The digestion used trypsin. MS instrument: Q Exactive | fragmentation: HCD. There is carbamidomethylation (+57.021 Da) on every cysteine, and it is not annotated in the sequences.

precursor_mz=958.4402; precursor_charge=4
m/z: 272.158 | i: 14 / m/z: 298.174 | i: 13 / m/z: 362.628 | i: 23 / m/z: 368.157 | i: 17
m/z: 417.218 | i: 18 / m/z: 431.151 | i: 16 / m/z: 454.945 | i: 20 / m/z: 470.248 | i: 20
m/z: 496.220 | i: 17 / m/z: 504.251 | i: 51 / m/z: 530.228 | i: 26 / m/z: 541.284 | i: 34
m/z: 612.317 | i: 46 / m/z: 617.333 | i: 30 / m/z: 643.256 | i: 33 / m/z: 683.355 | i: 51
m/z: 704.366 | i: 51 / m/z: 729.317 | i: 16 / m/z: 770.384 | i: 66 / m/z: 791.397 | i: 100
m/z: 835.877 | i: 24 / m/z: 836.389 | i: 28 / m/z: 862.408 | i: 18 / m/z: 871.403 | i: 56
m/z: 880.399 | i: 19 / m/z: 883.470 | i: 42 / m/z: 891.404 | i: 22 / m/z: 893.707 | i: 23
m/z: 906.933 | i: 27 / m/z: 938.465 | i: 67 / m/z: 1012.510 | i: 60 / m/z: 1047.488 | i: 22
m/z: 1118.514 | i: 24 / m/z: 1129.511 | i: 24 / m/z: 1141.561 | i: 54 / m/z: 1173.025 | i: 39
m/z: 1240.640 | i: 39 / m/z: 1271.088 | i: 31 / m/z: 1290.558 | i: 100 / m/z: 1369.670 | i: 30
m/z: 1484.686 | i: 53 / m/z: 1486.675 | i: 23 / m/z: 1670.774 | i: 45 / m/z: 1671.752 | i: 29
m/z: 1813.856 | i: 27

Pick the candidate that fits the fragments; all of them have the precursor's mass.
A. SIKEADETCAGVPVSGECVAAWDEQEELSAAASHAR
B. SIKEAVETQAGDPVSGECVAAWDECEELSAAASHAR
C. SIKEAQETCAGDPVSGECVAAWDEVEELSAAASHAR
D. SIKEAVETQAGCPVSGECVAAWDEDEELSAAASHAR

It is C, SIKEAQETCAGDPVSGECVAAWDEVEELSAAASHAR.

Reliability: almost certain
Labelled peaks: 470.25 is y4, 541.28 is y5, 612.32 is y6, 683.36 is y7, 770.38 is y8, 883.47 is y9, 1012.51 is y10, 1141.56 is y11, 1240.64 is y12, 1369.67 is y13, 1484.69 is y14, 1670.77 is y15, 835.88 is y15(2+), 871.40 is y16(2+), 906.93 is y17(2+), 1129.51 is y21(2+), 1173.03 is y22(2+), 1271.09 is y24(2+), 1047.49 is b9, 1118.51 is b10, 1290.56 is b12, 1486.68 is b14, 880.40 is b17(2+), 862.41 is y16-H2O(2+), 272.16 is int. LSA